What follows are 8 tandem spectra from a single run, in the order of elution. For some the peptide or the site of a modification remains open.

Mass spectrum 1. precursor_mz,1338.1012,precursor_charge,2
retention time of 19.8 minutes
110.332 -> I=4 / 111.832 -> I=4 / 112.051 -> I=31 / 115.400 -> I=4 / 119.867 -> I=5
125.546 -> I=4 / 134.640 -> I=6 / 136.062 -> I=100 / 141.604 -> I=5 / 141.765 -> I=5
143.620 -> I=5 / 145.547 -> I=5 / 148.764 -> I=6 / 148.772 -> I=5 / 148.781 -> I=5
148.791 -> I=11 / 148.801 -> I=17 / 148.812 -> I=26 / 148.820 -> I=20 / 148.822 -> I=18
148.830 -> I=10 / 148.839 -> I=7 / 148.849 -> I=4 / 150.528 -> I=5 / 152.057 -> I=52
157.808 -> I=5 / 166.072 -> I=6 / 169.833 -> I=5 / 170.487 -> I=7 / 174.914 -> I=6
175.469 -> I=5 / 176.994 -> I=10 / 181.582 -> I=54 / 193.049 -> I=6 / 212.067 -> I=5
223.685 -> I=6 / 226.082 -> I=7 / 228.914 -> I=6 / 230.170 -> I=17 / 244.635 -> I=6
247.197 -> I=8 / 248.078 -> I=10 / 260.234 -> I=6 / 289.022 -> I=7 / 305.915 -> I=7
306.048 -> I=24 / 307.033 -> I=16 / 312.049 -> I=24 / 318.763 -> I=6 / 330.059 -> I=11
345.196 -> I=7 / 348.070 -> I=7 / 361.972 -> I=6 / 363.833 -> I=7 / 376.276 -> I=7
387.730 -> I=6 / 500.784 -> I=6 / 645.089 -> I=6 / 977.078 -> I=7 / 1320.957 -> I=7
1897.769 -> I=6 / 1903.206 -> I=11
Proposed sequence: no peptide assigned
Observed mass: 2674.188 Da

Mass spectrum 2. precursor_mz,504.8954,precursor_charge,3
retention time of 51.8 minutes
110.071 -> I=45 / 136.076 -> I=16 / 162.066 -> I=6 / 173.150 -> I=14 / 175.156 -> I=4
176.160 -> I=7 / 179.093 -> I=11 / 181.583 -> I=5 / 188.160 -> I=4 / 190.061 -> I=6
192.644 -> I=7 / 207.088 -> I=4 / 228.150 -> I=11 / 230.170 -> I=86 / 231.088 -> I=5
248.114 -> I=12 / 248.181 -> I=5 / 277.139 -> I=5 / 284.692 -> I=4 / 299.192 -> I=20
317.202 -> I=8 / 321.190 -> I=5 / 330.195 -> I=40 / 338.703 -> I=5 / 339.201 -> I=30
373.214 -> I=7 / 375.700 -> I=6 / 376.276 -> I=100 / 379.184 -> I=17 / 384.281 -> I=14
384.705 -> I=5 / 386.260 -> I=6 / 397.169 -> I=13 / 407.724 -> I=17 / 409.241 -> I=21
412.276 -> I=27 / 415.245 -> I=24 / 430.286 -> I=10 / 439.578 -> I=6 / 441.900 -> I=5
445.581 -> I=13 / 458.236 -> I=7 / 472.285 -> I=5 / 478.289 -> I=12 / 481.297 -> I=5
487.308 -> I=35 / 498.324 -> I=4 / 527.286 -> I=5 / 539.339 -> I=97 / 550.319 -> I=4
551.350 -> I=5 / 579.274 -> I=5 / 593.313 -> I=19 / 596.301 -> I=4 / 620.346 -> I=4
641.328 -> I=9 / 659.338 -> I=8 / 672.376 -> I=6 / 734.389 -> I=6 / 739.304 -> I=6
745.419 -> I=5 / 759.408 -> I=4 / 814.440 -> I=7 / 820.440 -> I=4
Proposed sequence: (tmt)-S(ph)IC(cam)S(ph)HYK(tmt) (almost certain)
Intensity explained: 48% | From protein: AP2 domain transcription factor AP2-O2, putative (PF3D7_0516800, Q8I3U0) | Observed mass: 1511.664 Da
Peak identities:
376.276 y1
539.339 y2
338.703 y3^2
397.169 b1
330.195 y3-NH3^2
745.419 y4-H3PO4
373.214 y4-H3PO4^2
412.276 b2-H3PO4
739.304 b4-H3PO4
110.071 immonium H
136.076 immonium Y
230.170 whole tag

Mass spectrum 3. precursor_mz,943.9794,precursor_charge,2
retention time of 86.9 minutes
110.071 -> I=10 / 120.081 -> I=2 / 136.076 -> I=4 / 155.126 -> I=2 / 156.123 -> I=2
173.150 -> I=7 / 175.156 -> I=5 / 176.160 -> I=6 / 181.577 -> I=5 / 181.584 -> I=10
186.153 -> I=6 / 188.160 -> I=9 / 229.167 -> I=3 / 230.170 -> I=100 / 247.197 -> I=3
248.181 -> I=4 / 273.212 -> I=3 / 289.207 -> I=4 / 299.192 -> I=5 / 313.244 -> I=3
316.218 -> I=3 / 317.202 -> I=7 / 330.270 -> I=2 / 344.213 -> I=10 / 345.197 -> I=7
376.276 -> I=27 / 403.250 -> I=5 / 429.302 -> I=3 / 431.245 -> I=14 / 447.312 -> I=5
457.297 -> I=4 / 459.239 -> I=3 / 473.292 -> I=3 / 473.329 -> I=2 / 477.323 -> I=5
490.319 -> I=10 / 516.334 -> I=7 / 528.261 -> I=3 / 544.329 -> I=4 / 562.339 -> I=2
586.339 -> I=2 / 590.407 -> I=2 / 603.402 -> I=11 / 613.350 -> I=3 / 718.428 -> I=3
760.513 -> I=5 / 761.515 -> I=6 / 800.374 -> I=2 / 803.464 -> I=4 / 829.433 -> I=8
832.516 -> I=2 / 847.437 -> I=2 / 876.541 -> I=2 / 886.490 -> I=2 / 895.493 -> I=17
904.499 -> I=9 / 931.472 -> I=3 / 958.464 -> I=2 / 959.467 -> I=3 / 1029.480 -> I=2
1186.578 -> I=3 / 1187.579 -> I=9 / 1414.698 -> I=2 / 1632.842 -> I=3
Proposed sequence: (tmt)-SNIS(ph)TDELDINK(tmt) (about even); or (tmt)-SNIST(ph)DELDINK(tmt) (about even)
These differ only in where the modification sits.
From protein: Lysine-specific histone demethylase 1, putative (PF3D7_1211600, Q8I5T5) | Observed mass: 1885.944 Da
Peak identities, taking the likeliest candidate:
376.276 y1
490.319 y2
603.402 y3
718.428 y4
317.202 b1
431.245 b2
544.329 b3
473.292 y2-NH3
613.350 b4-H3PO4
829.433 b6-H3PO4
958.464 b7-H3PO4
1186.578 b9-H3PO4
289.207 a1
403.250 a2
516.334 a3
230.170 whole tag

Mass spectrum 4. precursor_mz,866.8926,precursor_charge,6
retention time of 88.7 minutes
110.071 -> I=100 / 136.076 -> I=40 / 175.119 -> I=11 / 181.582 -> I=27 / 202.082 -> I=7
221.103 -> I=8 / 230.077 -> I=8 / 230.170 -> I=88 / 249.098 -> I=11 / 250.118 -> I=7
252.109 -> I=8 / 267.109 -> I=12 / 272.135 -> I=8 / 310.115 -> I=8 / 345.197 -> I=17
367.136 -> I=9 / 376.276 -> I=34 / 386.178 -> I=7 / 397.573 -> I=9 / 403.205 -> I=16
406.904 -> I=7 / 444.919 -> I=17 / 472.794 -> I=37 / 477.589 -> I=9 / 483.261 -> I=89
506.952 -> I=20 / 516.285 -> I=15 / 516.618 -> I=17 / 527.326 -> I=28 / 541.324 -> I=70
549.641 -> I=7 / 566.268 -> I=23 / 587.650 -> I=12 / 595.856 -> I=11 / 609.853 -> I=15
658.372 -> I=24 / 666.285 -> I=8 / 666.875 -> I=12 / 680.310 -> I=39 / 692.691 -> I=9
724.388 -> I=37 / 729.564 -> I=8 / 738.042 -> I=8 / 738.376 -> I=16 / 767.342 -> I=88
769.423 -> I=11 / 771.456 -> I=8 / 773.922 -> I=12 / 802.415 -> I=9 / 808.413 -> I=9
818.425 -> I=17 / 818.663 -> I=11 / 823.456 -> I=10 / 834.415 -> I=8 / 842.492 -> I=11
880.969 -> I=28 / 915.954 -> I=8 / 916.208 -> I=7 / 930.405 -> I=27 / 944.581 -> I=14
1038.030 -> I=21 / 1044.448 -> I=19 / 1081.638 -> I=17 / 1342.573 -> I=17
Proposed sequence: not identified
Observed mass: 5195.312 Da

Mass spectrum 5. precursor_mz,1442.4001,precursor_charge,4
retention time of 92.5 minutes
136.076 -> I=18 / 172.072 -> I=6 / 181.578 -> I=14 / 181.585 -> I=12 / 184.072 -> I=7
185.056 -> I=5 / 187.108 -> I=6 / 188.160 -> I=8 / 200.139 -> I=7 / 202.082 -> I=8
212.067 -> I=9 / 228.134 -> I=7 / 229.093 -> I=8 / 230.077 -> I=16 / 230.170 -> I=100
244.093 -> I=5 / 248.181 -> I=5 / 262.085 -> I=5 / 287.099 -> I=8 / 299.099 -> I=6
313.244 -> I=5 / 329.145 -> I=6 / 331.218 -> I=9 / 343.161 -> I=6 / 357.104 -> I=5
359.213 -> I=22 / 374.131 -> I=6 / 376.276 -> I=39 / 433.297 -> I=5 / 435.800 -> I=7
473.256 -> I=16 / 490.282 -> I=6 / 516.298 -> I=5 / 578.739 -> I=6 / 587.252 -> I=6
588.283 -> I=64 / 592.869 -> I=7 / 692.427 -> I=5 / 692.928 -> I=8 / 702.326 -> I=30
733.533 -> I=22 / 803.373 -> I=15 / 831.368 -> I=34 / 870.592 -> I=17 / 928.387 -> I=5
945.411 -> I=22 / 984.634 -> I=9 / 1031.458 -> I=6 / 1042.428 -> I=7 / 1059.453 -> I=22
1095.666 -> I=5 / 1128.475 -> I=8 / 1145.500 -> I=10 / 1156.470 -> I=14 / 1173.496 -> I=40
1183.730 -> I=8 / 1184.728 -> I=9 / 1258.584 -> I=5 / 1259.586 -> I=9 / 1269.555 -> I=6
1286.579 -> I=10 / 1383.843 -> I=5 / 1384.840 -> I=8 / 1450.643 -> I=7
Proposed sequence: no confident match
Observed mass: 5765.571 Da

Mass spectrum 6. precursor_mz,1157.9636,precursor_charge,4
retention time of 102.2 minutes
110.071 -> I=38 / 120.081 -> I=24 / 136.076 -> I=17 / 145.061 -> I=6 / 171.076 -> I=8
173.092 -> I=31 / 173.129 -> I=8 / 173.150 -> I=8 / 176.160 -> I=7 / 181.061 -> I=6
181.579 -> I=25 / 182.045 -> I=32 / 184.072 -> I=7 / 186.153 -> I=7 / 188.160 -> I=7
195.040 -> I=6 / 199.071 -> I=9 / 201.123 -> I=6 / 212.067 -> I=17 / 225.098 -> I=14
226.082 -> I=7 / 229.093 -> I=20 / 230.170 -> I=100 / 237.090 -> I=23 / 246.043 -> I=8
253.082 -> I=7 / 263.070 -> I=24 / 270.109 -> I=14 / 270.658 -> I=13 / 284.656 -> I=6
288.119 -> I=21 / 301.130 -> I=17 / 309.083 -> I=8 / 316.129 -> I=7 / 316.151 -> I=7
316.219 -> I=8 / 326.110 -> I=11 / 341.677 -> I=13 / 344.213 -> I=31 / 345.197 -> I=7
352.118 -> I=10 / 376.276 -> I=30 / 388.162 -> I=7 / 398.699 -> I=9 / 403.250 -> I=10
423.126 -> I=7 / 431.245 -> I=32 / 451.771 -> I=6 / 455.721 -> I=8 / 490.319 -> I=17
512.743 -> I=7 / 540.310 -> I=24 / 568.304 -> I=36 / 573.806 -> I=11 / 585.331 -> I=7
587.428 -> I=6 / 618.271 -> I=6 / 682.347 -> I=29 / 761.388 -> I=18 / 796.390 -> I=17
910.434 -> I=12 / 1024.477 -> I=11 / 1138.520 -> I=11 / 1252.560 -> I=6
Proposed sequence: unidentified
Observed mass: 4627.825 Da

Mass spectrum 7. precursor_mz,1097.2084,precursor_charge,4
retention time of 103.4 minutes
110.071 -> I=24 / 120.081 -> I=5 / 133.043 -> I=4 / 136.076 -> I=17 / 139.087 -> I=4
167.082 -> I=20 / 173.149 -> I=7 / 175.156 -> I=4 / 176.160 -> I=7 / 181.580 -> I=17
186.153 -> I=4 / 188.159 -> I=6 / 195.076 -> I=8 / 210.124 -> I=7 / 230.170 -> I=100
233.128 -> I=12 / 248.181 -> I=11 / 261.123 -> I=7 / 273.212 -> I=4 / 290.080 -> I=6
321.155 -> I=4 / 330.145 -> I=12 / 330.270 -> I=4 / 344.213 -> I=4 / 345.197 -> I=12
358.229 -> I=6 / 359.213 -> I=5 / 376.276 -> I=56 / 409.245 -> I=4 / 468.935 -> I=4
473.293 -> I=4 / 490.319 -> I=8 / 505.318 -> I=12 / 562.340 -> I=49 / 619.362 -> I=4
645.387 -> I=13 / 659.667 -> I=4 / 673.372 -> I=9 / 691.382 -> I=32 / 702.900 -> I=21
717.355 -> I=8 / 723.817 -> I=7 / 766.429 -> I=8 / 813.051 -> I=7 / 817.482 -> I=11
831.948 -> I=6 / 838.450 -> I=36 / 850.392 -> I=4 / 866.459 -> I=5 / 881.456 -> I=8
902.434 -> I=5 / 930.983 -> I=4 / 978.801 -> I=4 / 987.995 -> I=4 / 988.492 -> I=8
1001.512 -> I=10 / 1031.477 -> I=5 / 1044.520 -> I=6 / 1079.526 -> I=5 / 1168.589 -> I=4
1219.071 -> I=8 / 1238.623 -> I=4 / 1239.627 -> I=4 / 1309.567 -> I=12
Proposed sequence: not identified
Observed mass: 4384.804 Da

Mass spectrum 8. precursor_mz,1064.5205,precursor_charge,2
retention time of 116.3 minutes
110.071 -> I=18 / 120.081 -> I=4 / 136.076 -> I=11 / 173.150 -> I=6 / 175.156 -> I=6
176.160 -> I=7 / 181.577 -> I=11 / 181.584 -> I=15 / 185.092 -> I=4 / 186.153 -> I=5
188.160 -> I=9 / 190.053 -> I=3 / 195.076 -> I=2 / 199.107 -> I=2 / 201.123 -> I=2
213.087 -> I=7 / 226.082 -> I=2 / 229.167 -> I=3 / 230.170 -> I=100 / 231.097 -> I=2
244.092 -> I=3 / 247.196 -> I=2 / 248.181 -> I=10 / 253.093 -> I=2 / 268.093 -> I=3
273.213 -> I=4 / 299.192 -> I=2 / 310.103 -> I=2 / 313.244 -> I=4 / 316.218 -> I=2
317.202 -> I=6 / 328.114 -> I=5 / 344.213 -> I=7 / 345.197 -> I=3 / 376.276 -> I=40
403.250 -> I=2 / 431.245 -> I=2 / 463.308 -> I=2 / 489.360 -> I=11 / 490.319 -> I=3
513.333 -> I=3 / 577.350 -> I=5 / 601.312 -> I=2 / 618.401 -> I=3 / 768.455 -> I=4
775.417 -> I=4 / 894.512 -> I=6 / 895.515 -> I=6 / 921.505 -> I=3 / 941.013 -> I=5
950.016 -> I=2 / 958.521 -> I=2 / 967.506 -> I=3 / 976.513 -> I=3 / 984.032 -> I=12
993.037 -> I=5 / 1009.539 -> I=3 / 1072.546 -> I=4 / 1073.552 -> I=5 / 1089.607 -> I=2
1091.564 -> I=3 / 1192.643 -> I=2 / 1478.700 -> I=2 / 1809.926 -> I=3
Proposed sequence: (ac)-M(ox)EY(ph)K(tmt)SIDFEELK(tmt) (more likely than not); or (ac)-M(ox)EYK(tmt)S(ph)IDFEELK(tmt) (less likely)
These differ only in where the modification sits.
From protein: Mitogen-activated protein kinase phosphatase 1, putative (PF3D7_1305500, Q8IER0) | Observed mass: 2127.026 Da
Peak identities, taking the likeliest candidate:
376.276 y1
489.360 y2
618.401 y3
894.512 y5
1009.539 y6
1809.926 y10
190.053 b1
120.081 immonium F
136.076 immonium Y
230.170 whole tag
895.515 y5 M+1

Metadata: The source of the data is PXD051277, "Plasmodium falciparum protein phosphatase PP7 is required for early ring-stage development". This one is from Plasmodium falciparum 3D7. The study examines the role of the calcium-dependent phosphatase PP7 in asexual blood-stage Plasmodium falciparum using a rapamycin-inducible DiCre gene disruption line. Schizonts from vehicle (DMSO) and rapamycin-treated PP7-HA:loxP parasites (five replicates each) were pooled into one TMT10plex set for phosphoproteomics, so each run mixes both conditions. Recorded for this sample: strain: 3D7 DiCre PP7-HA:loxP; material: schizonts (saponin-lysed parasite pellet); medium: RPMI 1640 with Albumax II in human erythrocytes; extract: SMOAC phosphopeptide enrichment, basic reversed-phase fractionation; tmt channels: vehicle (DMSO) vs rapamycin-induced PP7 disruption, 5 each; fraction: fraction 4. Digestion enzyme: trypsin. Which instrument and fragmentation? Orbitrap Eclipse and HCD.